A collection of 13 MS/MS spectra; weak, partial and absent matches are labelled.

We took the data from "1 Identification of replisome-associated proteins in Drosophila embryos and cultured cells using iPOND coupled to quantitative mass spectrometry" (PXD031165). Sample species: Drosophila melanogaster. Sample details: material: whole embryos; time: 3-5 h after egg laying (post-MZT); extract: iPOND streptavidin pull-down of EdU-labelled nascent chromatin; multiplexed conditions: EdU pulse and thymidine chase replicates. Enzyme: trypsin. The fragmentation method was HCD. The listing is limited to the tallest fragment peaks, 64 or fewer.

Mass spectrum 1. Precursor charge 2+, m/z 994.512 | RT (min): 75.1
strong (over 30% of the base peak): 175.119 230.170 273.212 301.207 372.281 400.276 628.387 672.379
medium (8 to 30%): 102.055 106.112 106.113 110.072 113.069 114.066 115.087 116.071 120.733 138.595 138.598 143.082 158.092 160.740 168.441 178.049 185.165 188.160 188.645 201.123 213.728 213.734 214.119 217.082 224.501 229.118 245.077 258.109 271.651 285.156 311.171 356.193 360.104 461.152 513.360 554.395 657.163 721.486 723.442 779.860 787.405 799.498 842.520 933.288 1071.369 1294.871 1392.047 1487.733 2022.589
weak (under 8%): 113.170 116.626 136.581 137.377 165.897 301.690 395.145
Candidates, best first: {"[+229.1629]-AVIDLTDEDDAAAAAAAR": 0.90}
Formula: C80[13C]4H139N22[15N]O32; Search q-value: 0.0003; Source protein: BcDNA.LD26050 (wde, Q7KMH9); Observed mass: 1987.009 Da
Annotation:
ion	m/z
E immonium	102.055
y1-17	158.092
y1	175.119
int(AAA)	214.119
cleaved tag	230.170
int(DAA)	258.109
a1	273.212
int(AAAA)	285.156
b1	301.207
int(DED)	360.104
a2	372.281
b2	400.276
int(TDED)	461.152
b3	513.360
b4	628.387
y8	672.379
y9	787.405
b6	842.520

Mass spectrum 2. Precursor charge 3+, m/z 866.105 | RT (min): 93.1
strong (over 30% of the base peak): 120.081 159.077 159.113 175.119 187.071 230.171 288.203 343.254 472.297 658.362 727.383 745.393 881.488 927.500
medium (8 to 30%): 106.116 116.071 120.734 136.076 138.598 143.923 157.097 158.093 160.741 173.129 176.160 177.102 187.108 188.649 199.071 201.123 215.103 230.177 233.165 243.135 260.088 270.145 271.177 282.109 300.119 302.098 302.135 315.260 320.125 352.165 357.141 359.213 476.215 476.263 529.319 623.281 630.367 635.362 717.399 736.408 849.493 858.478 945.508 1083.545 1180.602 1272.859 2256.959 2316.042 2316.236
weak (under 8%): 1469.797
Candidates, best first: {"[+229.1629]-IEGESISVDADAPSDGFFLELR": 0.99}
Formula: C112[13C]4H179N26[15N]O40; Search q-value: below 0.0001; Source protein: Protein singed (sn, Q24524); Observed mass: 2595.293 Da
Annotation:
ion	m/z
F immonium	120.081
y1-17	158.093
int(EG-28)	159.077
int(SV-28)	159.113
int(SI-28)	173.129
y1	175.119
int(EG)	187.071
int(SV)	187.108
int(SI)	201.123
int(VD)	215.103
cleaved tag	230.171
int(LE)	243.135
int(SDG)	260.088
y2-17	271.177
int(PSD-18)	282.109
y2	288.203
int(PSD)	300.119
int(DAD)	302.098
int(SVD)	302.135
a1	315.260
int(DGF)	320.125
b1	343.254
int(GFF)	352.165
int(PSDG)	357.141
b2	472.297
b3	529.319
a4	630.367
b4	658.362
a5	717.399
b5-18	727.383
b5	745.393
b6	858.478
y7	881.488
b7-18	927.500
b7	945.508
y9	1083.545
y10	1180.602

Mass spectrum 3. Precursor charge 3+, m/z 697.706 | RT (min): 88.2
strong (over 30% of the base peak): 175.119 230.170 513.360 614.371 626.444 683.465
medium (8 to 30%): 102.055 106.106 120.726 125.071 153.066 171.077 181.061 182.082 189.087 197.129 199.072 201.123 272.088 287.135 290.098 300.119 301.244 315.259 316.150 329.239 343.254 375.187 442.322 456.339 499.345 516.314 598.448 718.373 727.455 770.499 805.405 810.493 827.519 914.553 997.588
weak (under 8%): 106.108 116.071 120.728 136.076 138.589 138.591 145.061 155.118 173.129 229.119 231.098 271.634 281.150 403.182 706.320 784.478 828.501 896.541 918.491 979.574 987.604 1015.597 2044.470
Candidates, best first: {"[+229.1629]-VLGDITESEISSDLVER": 0.99}
Formula: C86[13C]4H152N21[15N]O34; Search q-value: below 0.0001; Source protein: Ubiquitin carboxyl-terminal hydrolase 7 (Usp7, Q9VYQ8); Observed mass: 2090.096 Da
Annotation:
ion	m/z
E immonium	102.055
y1	175.119
cleaved tag	230.170
int(SSD-18)	272.088
y2-17	287.135
int(SSD)	290.098
a1	301.244
int(SDL)	316.150
b1	329.239
int(ISSD)	403.182
b2	442.322
b3	499.345
y4	516.314
b4	614.371
y6	718.373
b5	727.455
y7	805.405
b6-18	810.493
b6	828.501
y8	918.491

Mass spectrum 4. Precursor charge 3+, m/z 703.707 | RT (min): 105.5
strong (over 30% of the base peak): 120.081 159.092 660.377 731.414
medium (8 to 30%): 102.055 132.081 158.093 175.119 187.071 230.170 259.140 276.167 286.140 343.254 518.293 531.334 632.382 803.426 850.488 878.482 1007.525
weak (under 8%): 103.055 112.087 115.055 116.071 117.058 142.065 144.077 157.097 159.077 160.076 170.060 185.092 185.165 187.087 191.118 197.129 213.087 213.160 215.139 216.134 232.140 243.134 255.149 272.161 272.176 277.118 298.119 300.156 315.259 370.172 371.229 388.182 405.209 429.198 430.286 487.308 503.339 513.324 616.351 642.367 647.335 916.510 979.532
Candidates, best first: {"[+229.1629]-LSTEAFEWLVGEIETR": 0.99}
Formula: C93[13C]4H150N21[15N]O30; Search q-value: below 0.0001; Observed mass: 2108.099 Da
Annotation:
ion	m/z
E immonium	102.055
R-17 immonium	112.087
F immonium	120.081
int(VG)	157.097
y1-17	158.093
int(GE-28)	159.077
W immonium	159.092
y1	175.119
int(LV-28)	185.165
int(GE)	187.071
int(LV)	213.160
int(EI-28)	215.139
cleaved tag	230.170
int(EI)	243.134
y2-17	259.140
y2	276.167
int(FE)	277.118
int(VGE)	286.140
int(GEI)	300.156
a1	315.259
b1	343.254
y3-17	388.182
y3	405.209
int(GEIE)	429.198
b2	430.286
a3	503.339
b3-18	513.324
y4	518.293
b3	531.334
a4	632.382
b4-18	642.367
y5	647.335
b4	660.377
b5	731.414
y7	803.426
a6	850.488
b6	878.482
y8	916.510
a7	979.532
b7	1007.525

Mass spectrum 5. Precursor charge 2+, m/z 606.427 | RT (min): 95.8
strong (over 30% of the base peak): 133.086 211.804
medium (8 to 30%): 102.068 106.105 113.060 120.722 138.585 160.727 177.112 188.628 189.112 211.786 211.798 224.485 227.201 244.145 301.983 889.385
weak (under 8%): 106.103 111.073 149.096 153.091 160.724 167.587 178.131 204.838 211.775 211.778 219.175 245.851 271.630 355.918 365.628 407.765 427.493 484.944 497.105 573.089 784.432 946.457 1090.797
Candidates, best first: no peptide assigned
Observed mass: 1210.839 Da

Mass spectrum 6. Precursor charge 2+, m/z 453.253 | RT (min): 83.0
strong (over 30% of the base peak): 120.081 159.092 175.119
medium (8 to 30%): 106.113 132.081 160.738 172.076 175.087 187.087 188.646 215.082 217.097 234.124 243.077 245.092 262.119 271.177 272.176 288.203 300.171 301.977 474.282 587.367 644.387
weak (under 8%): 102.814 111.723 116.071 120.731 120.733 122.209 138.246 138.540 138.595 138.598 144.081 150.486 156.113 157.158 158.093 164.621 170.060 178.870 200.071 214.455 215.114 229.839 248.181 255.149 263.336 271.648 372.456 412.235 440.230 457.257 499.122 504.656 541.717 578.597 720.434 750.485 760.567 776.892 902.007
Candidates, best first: none found
Observed mass: 904.491 Da

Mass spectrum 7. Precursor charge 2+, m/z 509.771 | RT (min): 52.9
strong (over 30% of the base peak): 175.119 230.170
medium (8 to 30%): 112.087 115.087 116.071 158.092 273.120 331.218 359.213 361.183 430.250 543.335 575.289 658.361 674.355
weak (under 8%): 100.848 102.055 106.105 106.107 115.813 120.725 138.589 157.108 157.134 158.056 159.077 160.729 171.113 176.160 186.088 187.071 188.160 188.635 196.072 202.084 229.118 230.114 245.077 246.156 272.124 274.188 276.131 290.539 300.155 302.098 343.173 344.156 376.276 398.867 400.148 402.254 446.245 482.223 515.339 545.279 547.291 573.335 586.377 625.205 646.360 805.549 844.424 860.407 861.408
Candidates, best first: {"[+229.1629]-EAIDADR": 0.35}
Observed mass: 1017.527 Da
Annotation:
ion	m/z
E immonium	102.055
R-17 immonium	112.087
y1-18	157.108
y1-17	158.092
int(DA-28)	159.077
y1	175.119
int(DA)	187.071
int(ID)	229.118
cleaved tag	230.170
y2-17	273.120
int(AID)	300.155
int(DAD)	302.098
a1	331.218
y3-18	343.173
y3-17	344.156
b1	359.213
y3	361.183
a2	402.254
b2	430.250
a3	515.339
b3	543.335
b4	658.361
b6	844.424

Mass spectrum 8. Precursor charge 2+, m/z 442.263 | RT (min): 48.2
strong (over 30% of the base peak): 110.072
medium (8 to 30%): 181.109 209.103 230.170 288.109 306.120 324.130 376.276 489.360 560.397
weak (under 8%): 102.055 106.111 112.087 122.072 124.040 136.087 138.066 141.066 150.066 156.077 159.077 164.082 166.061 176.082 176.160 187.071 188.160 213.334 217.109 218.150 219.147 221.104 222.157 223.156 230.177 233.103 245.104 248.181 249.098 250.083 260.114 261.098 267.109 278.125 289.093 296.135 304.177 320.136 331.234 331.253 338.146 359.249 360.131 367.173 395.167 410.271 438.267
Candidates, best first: no reliable match
Observed mass: 882.511 Da

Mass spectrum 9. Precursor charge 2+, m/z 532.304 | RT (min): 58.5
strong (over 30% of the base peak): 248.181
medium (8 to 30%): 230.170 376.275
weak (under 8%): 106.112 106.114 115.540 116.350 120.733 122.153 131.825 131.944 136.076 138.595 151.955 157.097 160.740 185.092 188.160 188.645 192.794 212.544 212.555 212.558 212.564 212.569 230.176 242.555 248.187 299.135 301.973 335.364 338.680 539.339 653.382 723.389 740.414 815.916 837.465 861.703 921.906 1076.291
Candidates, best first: {"[+42.0106]-ALPSNYK[+229.1629]": 0.90}
Formula: C46[13C]4H79N10[15N]O14; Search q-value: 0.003; Source protein: Brahma-associated protein 111kD (Bap111, Q9BIW6); Observed mass: 1062.593 Da
Annotation:
ion	m/z
Y immonium	136.076
cleaved tag	230.170
y1	376.275
y2	539.339
y3	653.382
y4-17	723.389
y4	740.414
y5	837.465

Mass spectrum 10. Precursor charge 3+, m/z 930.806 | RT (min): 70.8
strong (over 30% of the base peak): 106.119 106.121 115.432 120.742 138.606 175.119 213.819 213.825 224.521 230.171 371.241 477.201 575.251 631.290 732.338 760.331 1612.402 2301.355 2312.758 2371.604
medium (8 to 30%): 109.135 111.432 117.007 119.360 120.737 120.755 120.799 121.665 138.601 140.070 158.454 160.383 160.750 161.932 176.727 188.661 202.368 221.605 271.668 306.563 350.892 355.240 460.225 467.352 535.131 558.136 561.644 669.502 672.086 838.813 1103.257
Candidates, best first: {"[+229.1629]-DDNGEVIDITASEESEK[+229.1629]EPVR": 0.80}
Observed mass: 2789.396 Da
Annotation:
ion	m/z
y1	175.119
cleaved tag	230.171
y3	371.241
b2	460.225
b4	631.290
a5	732.338
b5	760.331

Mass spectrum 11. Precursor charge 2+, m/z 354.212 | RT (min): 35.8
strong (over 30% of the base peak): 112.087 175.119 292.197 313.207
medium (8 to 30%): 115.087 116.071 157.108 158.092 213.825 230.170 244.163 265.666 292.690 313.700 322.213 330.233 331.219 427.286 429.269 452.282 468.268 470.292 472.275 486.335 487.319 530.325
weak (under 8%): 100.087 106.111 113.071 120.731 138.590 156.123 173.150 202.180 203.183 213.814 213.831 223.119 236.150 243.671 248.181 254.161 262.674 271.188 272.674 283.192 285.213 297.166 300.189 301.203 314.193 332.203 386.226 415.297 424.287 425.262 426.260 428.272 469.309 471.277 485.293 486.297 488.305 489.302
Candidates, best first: none found
Observed mass: 706.409 Da

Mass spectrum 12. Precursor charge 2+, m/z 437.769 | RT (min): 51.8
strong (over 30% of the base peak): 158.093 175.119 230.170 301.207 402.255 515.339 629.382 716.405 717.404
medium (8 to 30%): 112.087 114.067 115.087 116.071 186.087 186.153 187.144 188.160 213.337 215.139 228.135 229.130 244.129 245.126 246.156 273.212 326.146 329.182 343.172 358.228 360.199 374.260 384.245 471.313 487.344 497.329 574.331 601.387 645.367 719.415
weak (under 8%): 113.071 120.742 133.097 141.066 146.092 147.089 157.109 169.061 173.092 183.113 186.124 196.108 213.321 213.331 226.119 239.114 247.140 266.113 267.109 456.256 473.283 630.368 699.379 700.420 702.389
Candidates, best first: {"[+229.1629]-ATAGIGR": 0.35}
Observed mass: 873.523 Da
Annotation:
ion	m/z
R-17 immonium	112.087
y1-18	157.109
y1-17	158.093
y1	175.119
int(GIG)	228.135
cleaved tag	230.170
a1	273.212
b1	301.207
a2	374.260
b2-18	384.245
b2	402.255
y5-17	456.256
y6	574.331
b6	700.420

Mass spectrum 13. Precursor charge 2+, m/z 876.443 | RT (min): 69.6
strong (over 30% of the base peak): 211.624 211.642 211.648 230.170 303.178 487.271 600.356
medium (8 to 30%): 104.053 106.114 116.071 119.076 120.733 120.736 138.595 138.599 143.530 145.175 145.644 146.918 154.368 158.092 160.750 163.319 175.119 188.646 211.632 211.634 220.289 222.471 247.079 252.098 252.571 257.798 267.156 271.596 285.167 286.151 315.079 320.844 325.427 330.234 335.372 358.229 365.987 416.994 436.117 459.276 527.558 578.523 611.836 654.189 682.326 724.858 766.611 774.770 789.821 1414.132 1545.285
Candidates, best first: {"[+229.1629]-QELMSTLSSQDQR": 0.75}
Observed mass: 1750.871 Da
Annotation:
ion	m/z
M immonium	104.053
y1-17	158.092
y1	175.119
cleaved tag	230.170
y2-18	285.167
y2-17	286.151
y2	303.178
a1	330.234
b1	358.229
a2	459.276
b2	487.271
b3	600.356